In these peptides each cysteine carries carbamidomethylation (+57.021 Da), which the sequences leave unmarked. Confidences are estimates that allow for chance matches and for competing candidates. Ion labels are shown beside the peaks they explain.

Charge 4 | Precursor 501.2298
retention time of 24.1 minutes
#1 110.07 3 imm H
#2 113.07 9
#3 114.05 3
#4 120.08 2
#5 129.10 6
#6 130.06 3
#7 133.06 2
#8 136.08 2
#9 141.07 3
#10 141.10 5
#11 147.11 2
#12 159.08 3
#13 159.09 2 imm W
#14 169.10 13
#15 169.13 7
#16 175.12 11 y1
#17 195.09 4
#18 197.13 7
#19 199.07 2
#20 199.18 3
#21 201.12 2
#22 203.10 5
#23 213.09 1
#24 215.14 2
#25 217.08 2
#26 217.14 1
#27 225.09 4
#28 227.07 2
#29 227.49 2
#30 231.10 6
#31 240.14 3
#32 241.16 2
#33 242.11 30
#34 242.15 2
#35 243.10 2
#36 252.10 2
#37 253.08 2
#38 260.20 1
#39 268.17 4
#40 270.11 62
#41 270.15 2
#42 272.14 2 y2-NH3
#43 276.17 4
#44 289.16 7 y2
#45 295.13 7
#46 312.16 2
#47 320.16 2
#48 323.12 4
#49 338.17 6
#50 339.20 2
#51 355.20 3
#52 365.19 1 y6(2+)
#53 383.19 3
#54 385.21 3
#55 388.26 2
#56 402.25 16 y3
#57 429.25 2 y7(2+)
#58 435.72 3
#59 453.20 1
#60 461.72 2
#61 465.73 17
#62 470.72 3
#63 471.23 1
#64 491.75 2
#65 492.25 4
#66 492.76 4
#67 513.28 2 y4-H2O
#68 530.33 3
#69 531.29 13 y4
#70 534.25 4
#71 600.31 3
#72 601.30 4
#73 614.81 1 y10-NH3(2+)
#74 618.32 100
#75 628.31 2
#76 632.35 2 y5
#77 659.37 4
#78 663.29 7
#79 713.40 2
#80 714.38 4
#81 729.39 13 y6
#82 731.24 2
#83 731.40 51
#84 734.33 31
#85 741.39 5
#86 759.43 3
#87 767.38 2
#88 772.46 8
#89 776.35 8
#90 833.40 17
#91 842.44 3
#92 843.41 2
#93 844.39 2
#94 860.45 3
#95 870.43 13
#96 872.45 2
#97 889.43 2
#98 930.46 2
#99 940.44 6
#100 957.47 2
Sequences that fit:
#1 DCGHWTQMEKPTELNR: 0.90
Chemical formula: C83H128N26O28S2
Calculated monoisotopic mass: 2000.8833 Da
Intensity explained: 12%
Bonds covered: 7 of 15
Organism: Bos taurus
Precursor neutral mass: 2000.890 Da

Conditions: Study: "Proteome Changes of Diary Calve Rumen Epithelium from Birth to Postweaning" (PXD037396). The sample was obtained from Bos taurus. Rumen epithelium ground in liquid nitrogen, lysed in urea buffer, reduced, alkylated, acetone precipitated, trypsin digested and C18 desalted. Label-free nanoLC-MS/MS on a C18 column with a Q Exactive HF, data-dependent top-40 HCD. Sample details: strain: Holstein; material: rumen epithelium. The proteins were cleaved with trypsin. Setup: Q Exactive HF, HCD.